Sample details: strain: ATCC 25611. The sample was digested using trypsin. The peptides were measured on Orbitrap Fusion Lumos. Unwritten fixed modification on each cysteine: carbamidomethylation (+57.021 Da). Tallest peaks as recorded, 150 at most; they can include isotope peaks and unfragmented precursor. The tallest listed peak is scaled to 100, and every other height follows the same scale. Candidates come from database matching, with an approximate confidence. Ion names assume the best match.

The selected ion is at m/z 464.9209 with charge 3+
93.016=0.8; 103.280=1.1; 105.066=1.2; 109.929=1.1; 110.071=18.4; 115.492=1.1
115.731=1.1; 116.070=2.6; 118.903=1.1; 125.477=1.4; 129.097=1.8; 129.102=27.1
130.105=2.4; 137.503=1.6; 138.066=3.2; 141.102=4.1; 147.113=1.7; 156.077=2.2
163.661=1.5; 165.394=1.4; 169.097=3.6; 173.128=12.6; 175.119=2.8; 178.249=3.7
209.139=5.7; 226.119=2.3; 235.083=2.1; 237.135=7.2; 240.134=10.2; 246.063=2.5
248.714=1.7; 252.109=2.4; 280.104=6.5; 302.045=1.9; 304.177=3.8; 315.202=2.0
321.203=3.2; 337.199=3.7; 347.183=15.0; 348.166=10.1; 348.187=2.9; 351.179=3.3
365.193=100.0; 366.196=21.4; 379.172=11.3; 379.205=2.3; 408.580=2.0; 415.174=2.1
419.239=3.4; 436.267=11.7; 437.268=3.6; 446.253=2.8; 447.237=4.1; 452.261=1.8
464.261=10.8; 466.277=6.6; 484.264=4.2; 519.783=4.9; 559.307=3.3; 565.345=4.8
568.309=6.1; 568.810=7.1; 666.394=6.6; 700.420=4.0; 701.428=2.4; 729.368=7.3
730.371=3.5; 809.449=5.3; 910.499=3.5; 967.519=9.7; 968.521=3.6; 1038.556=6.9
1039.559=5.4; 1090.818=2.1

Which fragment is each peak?
175.119	y1+
565.345	y4+
666.394	y5+
809.449	y6+
910.499	y7+
967.519	y8+
484.264	y8++
1038.556	y9+
519.783	y9++
568.309	y10++
447.237	y7-NH3++
559.307	y10-H2O++
240.134	b2-H2O+
169.097	b3-H2O++
568.810	y10++ isotope
968.521	y8+ isotope
1039.559	y9+ isotope

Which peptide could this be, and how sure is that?
1. EKPAGTE(+14.02)TVYKR 0.90

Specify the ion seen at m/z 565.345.
What appears at m/z 565.345 is y4+, namely the last 4 residues (VYKR), charge 1+.

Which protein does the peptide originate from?
Beta-galactosidase (CTM59_04480, A0A1P8JML9), residues 28 to 39; it is shared, with other genes numbering 21.

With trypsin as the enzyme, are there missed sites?
1 left uncut: after K11.